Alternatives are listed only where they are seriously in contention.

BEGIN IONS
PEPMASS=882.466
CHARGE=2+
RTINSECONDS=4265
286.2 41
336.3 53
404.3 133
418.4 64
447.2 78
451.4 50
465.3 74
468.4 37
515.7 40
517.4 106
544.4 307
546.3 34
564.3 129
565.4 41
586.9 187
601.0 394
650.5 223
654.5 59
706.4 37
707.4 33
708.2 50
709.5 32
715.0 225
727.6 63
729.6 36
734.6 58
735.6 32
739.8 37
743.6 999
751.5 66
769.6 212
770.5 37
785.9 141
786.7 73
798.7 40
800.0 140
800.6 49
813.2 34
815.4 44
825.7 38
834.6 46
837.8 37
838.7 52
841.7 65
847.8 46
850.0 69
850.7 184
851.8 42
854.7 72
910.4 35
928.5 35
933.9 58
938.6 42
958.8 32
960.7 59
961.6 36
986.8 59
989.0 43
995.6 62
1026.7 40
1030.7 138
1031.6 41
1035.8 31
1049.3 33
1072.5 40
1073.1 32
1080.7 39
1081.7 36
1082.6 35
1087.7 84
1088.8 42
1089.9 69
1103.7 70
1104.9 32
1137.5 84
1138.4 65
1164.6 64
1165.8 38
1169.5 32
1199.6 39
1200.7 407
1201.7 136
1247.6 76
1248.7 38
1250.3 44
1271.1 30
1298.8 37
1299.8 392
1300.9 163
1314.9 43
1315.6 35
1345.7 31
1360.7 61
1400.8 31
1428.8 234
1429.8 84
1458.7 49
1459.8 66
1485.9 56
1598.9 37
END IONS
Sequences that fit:
1. (+304.21)-VIHDNFGIVEGLM(+15.99), probability 0.99
PTMs: an iTRAQ 8-plex tag on the N-terminus and oxidation on M13; Calculated monoisotopic mass: 1762.9231 Da; Intensity explained: 62%; Precursor neutral mass: 1762.917 Da
Assignments: 743.6 = b11^2+, 1200.7 = b8, 601.0 = b8^2+, 1299.8 = b9, 544.4 = b7^2+, 1428.8 = b10, 715.0 = b10^2+, 650.5 = b9^2+, 769.6 = b4, 1300.9 = b9 iso1, 800.0 = b12^2+, 1030.7 = b6, 1201.7 = b8 iso1, 404.3 = b1, 564.3 = y5, 517.4 = b2, 1087.7 = b7, 1429.8 = b10 iso1, 447.2 = y4-H2O, 1247.6 = y11, 465.3 = y4, 751.5 = b4-H2O, 995.6 = y9, 1360.7 = y12, 654.5 = b3, 1485.9 = b11, 336.3 = y3, 1088.8 = b7 iso1, 1031.6 = b6 iso1, 565.4 = y5 iso1, 1248.7 = y11 iso1, 1598.9 = b12, 770.5 = b4 iso1, 546.3 = y5-H2O, 1400.8 = a10

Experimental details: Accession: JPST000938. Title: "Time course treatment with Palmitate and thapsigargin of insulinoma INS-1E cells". Source species: Rattus rattus. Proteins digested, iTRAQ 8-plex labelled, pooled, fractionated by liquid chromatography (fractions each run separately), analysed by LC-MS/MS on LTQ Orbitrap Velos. Digest: trypsin. Which instrument and fragmentation? LTQ Orbitrap Velos and CID. The fragment scans are low resolution (about ±0.5 m/z).